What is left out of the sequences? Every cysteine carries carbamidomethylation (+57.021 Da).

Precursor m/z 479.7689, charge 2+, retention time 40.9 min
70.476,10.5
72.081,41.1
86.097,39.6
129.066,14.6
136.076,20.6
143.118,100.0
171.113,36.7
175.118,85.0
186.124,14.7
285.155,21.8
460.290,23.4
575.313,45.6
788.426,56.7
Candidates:
* AVNVDSVVR	99%
Chemical formula: C40H71N13O14
Error: -1.1 ppm
Share of listed intensity explained: 80%
Cleavages seen: 5 of 8
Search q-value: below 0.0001
Observed mass: 957.523 Da
Fragment annotation: {"imm(V)": 72.081, "a_2": 143.118, "b_2": 171.113, "y_1": 175.118, "b_3": 285.155, "y_4": 460.290, "y_5": 575.313, "y_7": 788.426}

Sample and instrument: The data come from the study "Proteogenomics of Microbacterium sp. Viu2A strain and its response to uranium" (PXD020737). Taxonomy: Microbacterium sp. Recorded for this sample: strain: Viu2A. The sample was digested using trypsin. Mass spectrometer used: Q Exactive HF.